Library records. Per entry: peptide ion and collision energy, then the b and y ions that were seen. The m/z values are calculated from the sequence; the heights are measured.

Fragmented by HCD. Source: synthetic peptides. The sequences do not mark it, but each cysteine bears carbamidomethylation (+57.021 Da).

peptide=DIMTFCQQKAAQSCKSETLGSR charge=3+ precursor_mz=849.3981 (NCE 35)
	229.118: 100 "b2"
	749.379: 46 "y7"
	175.119: 33 "y1"
	969.960: 25 "y17²⁺"
	1124.536: 23 "y10"
	662.347: 19 "y6"
	533.304: 18 "y5"
	1043.494: 18 "y18²⁺"
	1323.632: 16 "y12"
	1094.018: 15 "y19²⁺"
	761.886: 14 "y14²⁺"
	360.159: 14 "b3"
	825.915: 12 "y15²⁺"
	1394.669: 12 "y13"
	697.838: 11 "y13²⁺"
	877.474: 11 "y8"
	319.172: 11 "y3"
	461.206: 11 "b4"
	1252.595: 9 "y11"
	1037.504: 9 "y9"
	432.257: 8 "y4"
	1159.538: 7 "y20²⁺"
	562.772: 7 "y10²⁺"
	889.944: 6 "y16²⁺"
	262.151: 6 "y2"
	439.241: 5 "y8²⁺"

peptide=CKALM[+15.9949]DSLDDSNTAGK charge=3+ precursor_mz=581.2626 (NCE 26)
	807.348: 100 "y8"
	692.321: 31 "y7"
	411.678: 30 "b7²⁺"
	920.432: 29 "y9"
	822.348: 26 "b7"
	577.294: 17 "y6"
	368.162: 13 "b6²⁺"
	620.289: 10 "b5"
	473.254: 9 "b4"
	735.316: 7 "b6"
	525.733: 7 "b9²⁺"
	468.220: 7 "b8²⁺"
	204.134: 6 "y2"
	1122.491: 5 "y11"
	490.262: 5 "y5"
	1007.464: 5 "y10"
	310.648: 5 "b5²⁺"
	147.113: 5 "y1"
	275.171: 5 "y3"
	935.432: 3 "b8"
	460.720: 2 "y9²⁺"
	289.133: 2 "b2"
	404.178: 2 "y8²⁺"
	376.219: 2 "y4"

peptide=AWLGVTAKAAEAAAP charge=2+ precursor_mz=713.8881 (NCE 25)
	585.319: 100 "b12²⁺"
	585.330: 100 "y13²⁺"
	116.071: 99 "y1"
	620.838: 72 "b13²⁺"
	258.124: 63 "b2"
	187.108: 53 "y2"
	1311.706: 49 "b14"
	549.801: 41 "b11²⁺"
	1240.668: 33 "b13"
	527.298: 26 "b5"
	656.356: 22 "b14²⁺"
	371.208: 21 "b3"
	1169.631: 19 "b12"
	1169.652: 19 "y13"
	969.552: 18 "b10"
	699.382: 14 "b7"
	1098.594: 13 "b11"
	1056.568: 11 "y12"
	428.229: 11 "b4"
	628.345: 11 "b6"
	799.431: 10 "y9"
	900.479: 9 "y10"
	898.515: 8 "b9"
	728.394: 7 "y8"
	329.182: 6 "y4"

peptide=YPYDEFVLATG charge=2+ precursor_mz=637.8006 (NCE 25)
	914.393: 100 "b7"
	177.087: 83 "y2"
	1027.477: 78 "b8"
	1098.514: 47 "b9"
	815.325: 22 "b6"
	248.124: 16 "y3"
	261.123: 15 "b2"

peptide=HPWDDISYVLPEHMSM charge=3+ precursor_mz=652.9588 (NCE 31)
	731.285: 100 "y6"
	1014.432: 51 "b8"
	844.369: 40 "y7"
	1113.500: 30 "b9"
	851.368: 27 "b7"
	505.190: 26 "y4"
	235.119: 23 "b2"
	366.146: 18 "y6²⁺"
	651.252: 16 "b5"
	764.336: 14 "b6"
	943.438: 10 "y8"
	634.232: 7 "y5"
	150.058: 7 "y1"
	422.688: 5 "y7²⁺"
	237.090: 5 "y2"
	1106.501: 3 "y9"
	1226.584: 3 "b10"
	368.131: 2 "y3"
	536.225: 2 "b4"
	1193.533: 2 "y10"
	421.198: 1 "b3"
	795.373: 1 "b13²⁺"
	557.254: 1 "b9²⁺"
	507.719: 1 "b8²⁺"
	382.672: 1 "b6²⁺"

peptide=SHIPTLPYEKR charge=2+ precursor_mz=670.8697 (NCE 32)
	1003.557: 100 "y8"
	225.098: 95 "b2"
	338.182: 53 "b3"
	1116.641: 12 "y9"
	175.119: 8 "y1"
	692.373: 7 "y5"
	303.214: 6 "y2"
	502.282: 3 "y8²⁺"
	906.504: 3 "y7"
	805.457: 2 "y6"
	558.824: 1 "y9²⁺"
	909.483: 1 "b8"
	1038.526: 1 "b9"
	746.420: 1 "b7"
	649.367: 1 "b6"
	536.283: 1 "b5"
	595.320: 1 "y4"

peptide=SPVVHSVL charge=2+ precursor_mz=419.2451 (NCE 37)
	260.648: 100 "b5²⁺"
	132.102: 61 "y1"
	520.288: 60 "b5"
	185.092: 51 "b2"
	455.261: 41 "y4"
	284.160: 38 "b3"
	383.229: 19 "b4"
	607.320: 15 "b6"
	231.170: 11 "y2"
	554.330: 10 "y5"
	304.164: 8 "b6²⁺"
	653.398: 7 "y6"
	375.729: 6 "y7²⁺"
	750.451: 3 "y7"

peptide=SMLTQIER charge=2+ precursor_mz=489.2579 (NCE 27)
	759.436: 100 "y6"
	219.080: 96 "b2"
	646.352: 96 "y5"
	545.304: 38 "y4"
	417.246: 33 "y3"
	380.222: 23 "y6²⁺"
	332.164: 18 "b3"
	175.119: 14 "y1"
	304.162: 11 "y2"
	433.212: 8 "b4"
	445.742: 5 "y7²⁺"
	323.680: 5 "y5²⁺"
	273.156: 3 "y4²⁺"
	890.476: 2 "y7"
	561.270: 2 "b5"

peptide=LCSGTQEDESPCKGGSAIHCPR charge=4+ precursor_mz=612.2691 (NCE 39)
	670.322: 100 "y12²⁺"
	569.261: 93 "y4"
	954.457: 87 "y9"
	432.202: 59 "y3"
	713.838: 52 "y13²⁺"
	272.172: 49 "y2"
	274.122: 44 "b2"
	175.119: 43 "y1"
	900.394: 43 "y16²⁺"
	285.134: 40 "y4²⁺"
	835.872: 36 "y15²⁺"
	682.345: 34 "y5"
	897.436: 31 "y8"
	1082.552: 31 "y10"
	541.780: 29 "y10²⁺"
	778.359: 24 "y14²⁺"
	1339.636: 22 "y12"
	621.795: 22 "y11²⁺"
	753.382: 17 "y6"
	477.732: 15 "y9²⁺"
	476.227: 13 "y13³⁺"

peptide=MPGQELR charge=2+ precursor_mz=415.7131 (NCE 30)
	350.193: 100 "y6²⁺"
	699.378: 68 "y6"
	602.326: 53 "y5"
	288.203: 11 "y2"
	545.304: 9 "y4"
	417.246: 5 "y3"
	175.119: 4 "y1"
	229.101: 2 "b2"
	286.122: 1 "b3"
	414.181: 1 "b4"
	543.223: 1 "b5"
	273.156: 1 "y4²⁺"
	301.666: 1 "y5²⁺"

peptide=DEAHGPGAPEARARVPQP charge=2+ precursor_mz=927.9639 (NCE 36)
	870.450: 100 "y17²⁺"
	805.929: 59 "y16²⁺"
	453.173: 43 "b4"
	510.194: 43 "b5"
	708.342: 38 "b14²⁺"
	701.881: 32 "y14²⁺"
	735.306: 23 "b8"
	770.411: 22 "y15²⁺"
	894.527: 20 "y8"
	341.182: 16 "y3"
	673.370: 14 "y13²⁺"
	664.269: 13 "b7"
	757.877: 11 "b15²⁺"
	961.401: 10 "b10"
	1402.755: 9 "y14"
	245.077: 6 "b2"
	116.071: 5 "y1"